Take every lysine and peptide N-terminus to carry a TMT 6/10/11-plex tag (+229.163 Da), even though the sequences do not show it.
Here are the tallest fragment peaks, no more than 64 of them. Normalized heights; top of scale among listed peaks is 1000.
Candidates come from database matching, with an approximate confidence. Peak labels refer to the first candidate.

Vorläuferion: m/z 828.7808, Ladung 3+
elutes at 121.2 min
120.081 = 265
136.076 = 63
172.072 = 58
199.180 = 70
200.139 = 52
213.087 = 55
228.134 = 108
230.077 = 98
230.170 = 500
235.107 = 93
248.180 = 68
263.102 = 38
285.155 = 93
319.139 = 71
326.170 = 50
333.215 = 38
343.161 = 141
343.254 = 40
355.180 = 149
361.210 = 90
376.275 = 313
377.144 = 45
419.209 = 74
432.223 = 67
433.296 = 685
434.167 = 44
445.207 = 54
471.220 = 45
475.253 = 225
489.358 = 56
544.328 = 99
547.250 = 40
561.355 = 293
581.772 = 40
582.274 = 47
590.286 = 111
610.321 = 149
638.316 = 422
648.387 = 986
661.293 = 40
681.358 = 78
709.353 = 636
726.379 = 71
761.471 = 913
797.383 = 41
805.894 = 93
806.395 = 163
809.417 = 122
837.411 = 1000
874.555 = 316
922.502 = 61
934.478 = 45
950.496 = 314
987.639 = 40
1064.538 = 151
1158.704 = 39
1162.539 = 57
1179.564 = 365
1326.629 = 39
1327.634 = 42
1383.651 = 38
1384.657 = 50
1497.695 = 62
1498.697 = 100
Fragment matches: y1 at 376.275 | y2 at 433.296 | y3 at 561.355 | y4 at 648.387 | y5 at 761.471 | y6 at 874.555 | y7 at 987.639 | y9 at 1158.704 | b1 at 361.210 | b2 at 475.253 | b3 at 638.316 | b4 at 709.353 | b5 at 837.411 | b6 at 950.496 | b7 at 1064.538 | b8 at 1179.564 | b9 at 1326.629 | b10 at 1383.651 | b11 at 1497.695 | y3-NH3 at 544.328 | b8-NH3 at 1162.539 | a1 at 333.215 | a3 at 610.321 | a4 at 681.358 | a5 at 809.417 | a6 at 922.502 | internal GN at 172.072 | internal LN-CO at 200.139 | internal LN at 228.134 | internal ND at 230.077 | internal YA at 235.107 | internal DF at 263.102 | internal GNL at 285.155 | internal FGN at 319.139 | internal LND at 343.161 | internal NDF at 377.144 | internal FGNL at 432.223 | internal NDFG at 434.167 | internal QLND at 471.220 | imm(F) at 120.081 | imm(Y) at 136.076 | tag ion at 230.170 | b9 13C at 1327.634 | b10 13C at 1384.657 | b11 13C at 1498.697
Proposed sequence: MNYAQLNDFGNLIISQGK
Certainty: 99%
Calculated monoisotopic mass: 2483.3248 Da
Error: -1.7 ppm
Protein: AGO2 (E5KZ94)
Residues: 435-452
Protein's organism: Drosophila melanogaster

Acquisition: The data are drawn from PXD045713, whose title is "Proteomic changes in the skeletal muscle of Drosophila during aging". organism=Drosophila melanogaster. Digested with trypsin. Acquisition details: instrument Orbitrap Fusion, fragmentation HCD.